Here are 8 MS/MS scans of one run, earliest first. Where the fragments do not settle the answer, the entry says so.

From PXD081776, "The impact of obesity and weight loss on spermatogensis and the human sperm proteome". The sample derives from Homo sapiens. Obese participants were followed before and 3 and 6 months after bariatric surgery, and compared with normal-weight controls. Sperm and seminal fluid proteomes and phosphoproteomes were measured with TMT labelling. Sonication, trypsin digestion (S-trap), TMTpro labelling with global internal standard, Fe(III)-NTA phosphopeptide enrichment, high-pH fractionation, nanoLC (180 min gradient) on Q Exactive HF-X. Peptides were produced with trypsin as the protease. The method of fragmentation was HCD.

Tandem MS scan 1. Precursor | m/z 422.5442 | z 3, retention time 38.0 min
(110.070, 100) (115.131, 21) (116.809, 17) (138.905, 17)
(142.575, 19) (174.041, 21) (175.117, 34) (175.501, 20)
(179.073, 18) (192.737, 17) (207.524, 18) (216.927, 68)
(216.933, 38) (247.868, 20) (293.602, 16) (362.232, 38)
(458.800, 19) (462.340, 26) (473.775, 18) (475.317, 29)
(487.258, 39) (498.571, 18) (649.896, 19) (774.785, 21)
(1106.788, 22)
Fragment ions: 175.117 (y1) | 487.258 (y4) | 362.232 (b1) | 475.317 (b2) | 110.070 (Imm-H)
Peptide: (tmtpro)-GLHS(ph)PSQR [firm, 98%]
Precursor error: -11.2 ppm
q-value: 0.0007

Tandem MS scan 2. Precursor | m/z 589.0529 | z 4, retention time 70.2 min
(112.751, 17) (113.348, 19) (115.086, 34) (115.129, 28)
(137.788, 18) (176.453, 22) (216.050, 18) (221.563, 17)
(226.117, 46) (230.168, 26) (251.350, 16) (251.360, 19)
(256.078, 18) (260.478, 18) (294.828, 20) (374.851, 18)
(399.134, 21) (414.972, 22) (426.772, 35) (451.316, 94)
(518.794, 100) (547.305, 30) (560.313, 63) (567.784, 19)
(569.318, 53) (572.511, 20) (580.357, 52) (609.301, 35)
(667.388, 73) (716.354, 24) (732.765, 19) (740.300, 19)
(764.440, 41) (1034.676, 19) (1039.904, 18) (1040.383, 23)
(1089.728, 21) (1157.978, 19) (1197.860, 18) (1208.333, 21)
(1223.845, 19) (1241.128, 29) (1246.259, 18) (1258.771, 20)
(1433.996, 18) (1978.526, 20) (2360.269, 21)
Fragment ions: 451.316 (y1) | 580.357 (y2) | 667.388 (y3) | 764.440 (y4) | 426.772 (b2^2+) | 567.784 (b4^2+) | 518.794 (b4-H3PO4^2+) | 569.318 (b5-H3PO4^2+) | 609.301 (b5-H2O^2+)
Peptide: (tmtpro)-K(tmtpro)DS(ph)DTPQEPSEK(tmtpro) [good, 95%]
Precursor error: -8.8 ppm
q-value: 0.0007

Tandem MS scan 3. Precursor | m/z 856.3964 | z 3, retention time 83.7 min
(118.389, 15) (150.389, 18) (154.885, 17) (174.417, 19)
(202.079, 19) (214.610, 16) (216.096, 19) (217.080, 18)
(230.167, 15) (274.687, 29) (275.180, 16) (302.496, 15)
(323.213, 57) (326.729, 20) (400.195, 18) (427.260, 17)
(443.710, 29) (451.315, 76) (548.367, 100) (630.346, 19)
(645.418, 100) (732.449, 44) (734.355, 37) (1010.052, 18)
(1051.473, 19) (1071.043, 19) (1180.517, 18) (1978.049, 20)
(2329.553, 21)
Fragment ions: 451.315 (y1) | 548.367 (y2) | 274.687 (y2^2+) | 645.418 (y3) | 323.213 (y3^2+) | 732.449 (y4) | 734.355 (b5-H3PO4) | 1051.473 (b8-H3PO4) | 1180.517 (b9-H3PO4) | 202.079 (internal-NS) | 216.096 (internal-SQ) | 217.080 (internal-DT)
Peptide: (tmtpro)-SASS(ph)DTSEELNSQDSPPK(tmtpro) [speculative, 35%] or (tmtpro)-SAS(ph)SDTSEELNSQDSPPK(tmtpro) [speculative, 25%] or (tmtpro)-S(ph)ASSDTSEELNSQDSPPK(tmtpro) [speculative, 20%]

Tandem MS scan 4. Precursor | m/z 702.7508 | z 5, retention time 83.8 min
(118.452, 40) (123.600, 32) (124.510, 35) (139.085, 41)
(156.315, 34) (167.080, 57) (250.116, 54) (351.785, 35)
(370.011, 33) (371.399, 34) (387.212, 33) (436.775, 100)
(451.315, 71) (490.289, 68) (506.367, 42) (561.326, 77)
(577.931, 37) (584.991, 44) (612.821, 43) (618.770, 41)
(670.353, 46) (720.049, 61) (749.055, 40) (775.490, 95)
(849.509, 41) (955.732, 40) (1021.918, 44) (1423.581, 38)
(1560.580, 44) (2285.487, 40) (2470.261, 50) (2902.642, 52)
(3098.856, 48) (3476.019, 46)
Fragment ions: 451.315 (y1) | 775.490 (y4) | 436.775 (y5^2+) | 490.289 (b2) | 561.326 (b3)
Peptide: (tmtpro)-NAAPDK(tmtpro)APGSGDRVS(ph)GSSQS(ph)PPNLK(tmtpro) [speculative, 10%] or (tmtpro)-NAAPDK(tmtpro)APGSGDRVSGS(ph)SQS(ph)PPNLK(tmtpro) [speculative, 10%] or (tmtpro)-NAAPDK(tmtpro)APGSGDRVSGSS(ph)QS(ph)PPNLK(tmtpro) [speculative, 10%] or (tmtpro)-NAAPDK(tmtpro)APGS(ph)GDRVSGSSQS(ph)PPNLK(tmtpro) [speculative, 10%]

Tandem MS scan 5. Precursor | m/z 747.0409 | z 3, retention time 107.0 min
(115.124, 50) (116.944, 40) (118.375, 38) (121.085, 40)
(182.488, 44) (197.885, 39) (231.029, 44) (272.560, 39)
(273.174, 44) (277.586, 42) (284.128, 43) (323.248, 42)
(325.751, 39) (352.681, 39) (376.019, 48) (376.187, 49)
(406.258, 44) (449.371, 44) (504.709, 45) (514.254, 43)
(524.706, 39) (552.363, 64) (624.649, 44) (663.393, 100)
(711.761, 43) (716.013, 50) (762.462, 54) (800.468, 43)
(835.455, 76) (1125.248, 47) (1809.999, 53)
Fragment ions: 552.363 (y2) | 406.258 (b1) | 663.393 (b4) | 762.462 (b5)
Peptide: (tmtpro)-TSVAVEM(ox)AGAPS(ph)WTK(tmtpro) [good, 85%]
Precursor error: -10.9 ppm
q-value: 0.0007

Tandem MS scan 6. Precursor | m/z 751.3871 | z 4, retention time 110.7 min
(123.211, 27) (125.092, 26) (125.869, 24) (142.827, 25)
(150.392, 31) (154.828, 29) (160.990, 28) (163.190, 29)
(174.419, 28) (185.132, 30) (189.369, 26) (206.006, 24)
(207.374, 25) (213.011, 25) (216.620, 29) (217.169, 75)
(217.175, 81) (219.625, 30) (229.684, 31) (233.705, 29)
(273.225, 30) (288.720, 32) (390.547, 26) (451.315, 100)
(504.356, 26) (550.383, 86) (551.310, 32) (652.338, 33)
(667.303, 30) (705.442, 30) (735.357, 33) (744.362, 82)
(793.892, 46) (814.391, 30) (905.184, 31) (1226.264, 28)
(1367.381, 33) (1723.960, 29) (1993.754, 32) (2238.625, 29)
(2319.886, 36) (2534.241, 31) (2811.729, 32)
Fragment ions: 451.315 (y1) | 550.383 (y2) | 705.442 (b4) | 551.310 (b8^2+) | 652.338 (b10^2+) | 744.362 (b12-H3PO4^2+) | 793.892 (b13-H3PO4^2+)
Peptide: (tmtpro)-VTTVASHTSDS(ph)DVPSGVTEVVVK(tmtpro) [fair, 75%] or (tmtpro)-VTTVASHTS(ph)DSDVPSGVTEVVVK(tmtpro) [speculative, 5%] or (tmtpro)-VTTVAS(ph)HTSDSDVPSGVTEVVVK(tmtpro) [speculative, 5%]

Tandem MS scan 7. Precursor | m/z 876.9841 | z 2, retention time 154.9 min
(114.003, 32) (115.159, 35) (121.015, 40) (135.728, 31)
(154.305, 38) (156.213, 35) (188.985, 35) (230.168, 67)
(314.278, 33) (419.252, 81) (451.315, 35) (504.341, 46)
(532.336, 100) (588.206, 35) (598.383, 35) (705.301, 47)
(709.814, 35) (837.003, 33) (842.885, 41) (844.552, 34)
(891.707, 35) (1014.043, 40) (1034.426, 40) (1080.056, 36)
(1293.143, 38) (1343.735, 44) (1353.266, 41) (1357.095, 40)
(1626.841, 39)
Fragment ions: 451.315 (y1) | 598.383 (y2) | 419.252 (b1) | 532.336 (b2) | 504.341 (a2)
Peptide: (tmtpro)-NLLS(ph)ETIFK(tmtpro) [fair, 65%] or (tmtpro)-NLLSET(ph)IFK(tmtpro) [speculative, 30%]

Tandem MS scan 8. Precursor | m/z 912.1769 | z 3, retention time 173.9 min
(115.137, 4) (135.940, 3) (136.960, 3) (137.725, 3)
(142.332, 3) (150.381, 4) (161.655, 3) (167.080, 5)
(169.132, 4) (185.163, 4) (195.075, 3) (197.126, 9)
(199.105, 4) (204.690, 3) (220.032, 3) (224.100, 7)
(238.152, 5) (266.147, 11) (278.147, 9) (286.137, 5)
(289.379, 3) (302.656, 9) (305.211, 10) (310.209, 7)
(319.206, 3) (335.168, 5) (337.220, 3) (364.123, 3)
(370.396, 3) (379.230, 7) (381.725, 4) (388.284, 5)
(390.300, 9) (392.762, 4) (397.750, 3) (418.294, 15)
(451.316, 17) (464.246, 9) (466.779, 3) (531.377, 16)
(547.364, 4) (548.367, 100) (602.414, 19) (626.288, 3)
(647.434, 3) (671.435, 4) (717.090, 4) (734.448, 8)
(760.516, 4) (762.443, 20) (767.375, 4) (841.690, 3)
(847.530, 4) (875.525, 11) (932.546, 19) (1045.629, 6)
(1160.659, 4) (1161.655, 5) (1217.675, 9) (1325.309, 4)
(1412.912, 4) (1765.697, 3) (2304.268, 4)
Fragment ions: 451.316 (y1) | 548.367 (y2) | 647.434 (y3) | 760.516 (y4) | 418.294 (b1) | 531.377 (b2) | 602.414 (b3) | 762.443 (b4) | 875.525 (b5) | 932.546 (b6) | 1045.629 (b7) | 1160.659 (b8) | 1217.675 (b9) | 390.300 (a1) | 734.448 (a4) | 847.530 (a5) | 169.132 (internal-PV-CO) | 197.126 (internal-PV) | 199.105 (internal-PT) | 286.137 (internal-GID) | 310.209 (internal-PVL) | 364.123 (internal-VS(ph)P) | 305.211 (whole tag) | 1161.655 (b8 isotope)
Peptide: (tmtpro)-LLAC(cam)IGIDGPPTVS(ph)PVLVPK(tmtpro) [good, 90%] or (tmtpro)-LLAC(cam)IGIDGPPT(ph)VSPVLVPK(tmtpro) [speculative, 5%]
Precursor error: -11.4 ppm